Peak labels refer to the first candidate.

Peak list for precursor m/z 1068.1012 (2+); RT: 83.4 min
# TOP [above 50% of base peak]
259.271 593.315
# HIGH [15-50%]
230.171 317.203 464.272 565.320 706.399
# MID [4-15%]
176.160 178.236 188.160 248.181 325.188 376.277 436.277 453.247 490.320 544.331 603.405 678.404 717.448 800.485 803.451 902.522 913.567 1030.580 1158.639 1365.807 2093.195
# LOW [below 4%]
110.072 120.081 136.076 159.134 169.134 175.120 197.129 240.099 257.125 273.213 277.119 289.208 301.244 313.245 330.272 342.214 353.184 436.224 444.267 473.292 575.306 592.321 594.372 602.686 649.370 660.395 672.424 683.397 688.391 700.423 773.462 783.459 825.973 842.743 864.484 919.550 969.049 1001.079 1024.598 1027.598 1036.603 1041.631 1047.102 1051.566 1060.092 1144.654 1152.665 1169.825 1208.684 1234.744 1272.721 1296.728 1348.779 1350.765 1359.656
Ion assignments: y1 +K(+229.16) 376.277 | y2 +N 490.320 | y3 +L 603.405 | y4 +N 717.448 | y5 +M(+15.99) 864.484 | b1 +(+229.16)-S 317.203 | b2 +F 464.272 | b3 +E 593.315 | b4 +I 706.399 | b5 +P 803.451 | b6 +V 902.522 | b7 +Q 1030.580 | b8 +Q 1158.639 | y2-NH3 473.292 | y4-NH3 700.423 | y5-CH4SO 800.485 | y6-CH4SO 913.567 | y7-CH4SO 1041.631 | y10-CH4SO 1365.807 | b3-H2O 575.306 | b4-H2O 688.391 | a1 289.208 | a2 436.277 | a3 565.320 | a4 678.404 | int PV-CO 169.134 | int PV 197.129 | int QQ 257.125 | int FE 277.119 | int PVQ 325.188 | int PVQQ 453.247 | immonium F 120.081 | cleaved tag 230.171
Plausible peptides:
  (+229.16)-SFEIPVQQLM(+15.99)NLNK(+229.16) (99%)
Elemental formula: C90[13C]8H161N21[15N]2O27S
Calculated mass: 2134.1862 Da
Precursor error: +0.8 ppm
Bonds covered: 13 of 13
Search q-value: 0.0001
Source protein: Uncharacterized protein YkzQ (ykzQ, C0H403)
Residues: 45-58
Stretches of unproven order: none

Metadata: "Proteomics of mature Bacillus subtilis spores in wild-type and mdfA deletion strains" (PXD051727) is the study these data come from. Derived from Bacillus subtilis PY79. The sample: strain: PY79; material: mature spores; extract: high pH reversed-phase peptide fraction; fraction: 6. Protein digestion was performed with trypsin. The experiment used Orbitrap Fusion as its mass spectrometer.